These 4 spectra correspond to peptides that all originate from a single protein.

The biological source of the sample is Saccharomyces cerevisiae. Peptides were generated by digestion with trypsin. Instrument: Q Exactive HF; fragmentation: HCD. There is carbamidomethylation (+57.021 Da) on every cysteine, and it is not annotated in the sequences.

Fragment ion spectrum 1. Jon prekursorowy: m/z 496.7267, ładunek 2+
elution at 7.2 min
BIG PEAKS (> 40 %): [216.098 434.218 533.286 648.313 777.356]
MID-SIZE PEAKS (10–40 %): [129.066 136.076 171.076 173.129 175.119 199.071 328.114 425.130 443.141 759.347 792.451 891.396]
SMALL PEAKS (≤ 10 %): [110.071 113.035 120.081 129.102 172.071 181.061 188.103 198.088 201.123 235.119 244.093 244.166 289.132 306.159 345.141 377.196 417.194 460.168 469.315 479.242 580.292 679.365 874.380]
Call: TNEDVGAMR
P(correct): 99%
Alternatives: none
Peak labels: 434.218 -> y4, 533.286 -> y5, 777.356 -> y7, 648.313 -> y6, 216.098 -> b2, 175.119 -> y1, 129.066 -> internal GA, 443.141 -> b4-NH3, 328.114 -> b3-NH3, 199.071 -> b2-NH3, 891.396 -> y8, 759.347 -> y7-H2O, 377.196 -> y3, 244.093 -> internal NE, 198.088 -> b2-H2O, 289.132 -> y2-NH3, 188.103 -> a2, 874.380 -> y8-NH3, 306.159 -> y2, 417.194 -> y4-NH3, 345.141 -> b3, 460.168 -> b4

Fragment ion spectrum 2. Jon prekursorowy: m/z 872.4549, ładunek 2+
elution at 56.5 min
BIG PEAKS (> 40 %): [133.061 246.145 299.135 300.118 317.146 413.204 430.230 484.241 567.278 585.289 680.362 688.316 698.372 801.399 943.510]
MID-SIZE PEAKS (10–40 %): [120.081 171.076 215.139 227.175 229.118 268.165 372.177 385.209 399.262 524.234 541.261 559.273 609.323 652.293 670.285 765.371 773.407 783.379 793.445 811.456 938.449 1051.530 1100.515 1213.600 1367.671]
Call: STQIEELPSDIATLLN
P(correct): 99%
Alternatives: none
Peak labels: 801.399 -> b7, 246.145 -> y2, 688.316 -> b6, 317.146 -> b3, 430.230 -> b4, 133.061 -> y1, 484.241 -> internal PSDIA, 299.135 -> b3-H2O, 413.204 -> b4-NH3, 943.510 -> y9, 585.289 -> internal PSDIAT, 300.118 -> b3-NH3, 559.273 -> b5, 1100.515 -> b10, 372.177 -> internal IEE, 215.139 -> internal TL, 229.118 -> y2-NH3, 1367.671 -> b13-H2O, 171.076 -> b2-H2O, 399.262 -> internal IATL, 227.175 -> internal LL, 541.261 -> b5-H2O, 773.407 -> a7, 1213.600 -> b11

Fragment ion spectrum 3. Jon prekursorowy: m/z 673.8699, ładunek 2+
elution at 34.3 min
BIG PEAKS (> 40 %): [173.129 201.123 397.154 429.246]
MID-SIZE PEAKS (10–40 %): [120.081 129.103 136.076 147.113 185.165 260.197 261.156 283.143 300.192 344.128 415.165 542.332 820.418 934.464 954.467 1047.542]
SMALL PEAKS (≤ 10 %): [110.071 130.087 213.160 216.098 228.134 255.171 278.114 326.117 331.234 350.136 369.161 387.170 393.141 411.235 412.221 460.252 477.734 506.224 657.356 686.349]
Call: SLVINYDLPANK
P(correct): 99%
Alternatives: none
Peak labels: 173.129 -> a2, 201.123 -> b2, 429.246 -> y4, 300.192 -> b3, 136.076 -> imm Y, 283.143 -> internal PAN, 934.464 -> y8, 147.113 -> y1, 129.103 -> y1-H2O, 542.332 -> y5, 185.165 -> internal LV-CO, 261.156 -> y2, 1047.542 -> y9, 820.418 -> y7, 412.221 -> y4-NH3, 657.356 -> y6, 130.087 -> y1-NH3, 393.141 -> internal NYD, 213.160 -> internal LV, 228.134 -> internal IN, 411.235 -> y4-H2O, 506.224 -> internal INYD, 278.114 -> internal NY

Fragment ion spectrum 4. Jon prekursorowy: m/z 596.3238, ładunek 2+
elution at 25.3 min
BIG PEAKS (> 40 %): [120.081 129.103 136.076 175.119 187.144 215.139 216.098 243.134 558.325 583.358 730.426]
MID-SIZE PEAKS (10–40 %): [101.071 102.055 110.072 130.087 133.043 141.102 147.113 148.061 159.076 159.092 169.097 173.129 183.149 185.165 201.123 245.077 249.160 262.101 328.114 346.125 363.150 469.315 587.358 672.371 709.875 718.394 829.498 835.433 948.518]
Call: KGVAINFVTNE
P(correct): 99%
Alternatives: none
Peak labels: 120.081 -> imm F, 730.426 -> b7, 583.358 -> b6, 245.077 -> y2-NH3, 262.101 -> y2, 102.055 -> imm E, 169.097 -> b2-NH3, 148.061 -> y1, 829.498 -> b8, 469.315 -> b5, 346.125 -> y3-NH3, 363.150 -> y3

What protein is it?
ATP-dependent RNA helicase eIF4A (TIF1, P10081).

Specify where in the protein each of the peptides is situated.
SLVINYDLPANK (330-341), KGVAINFVTNE (357-367), TNEDVGAMR (365-373), STQIEELPSDIATLLN (380-395).

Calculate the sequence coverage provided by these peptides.
45 of 395 residues (11%).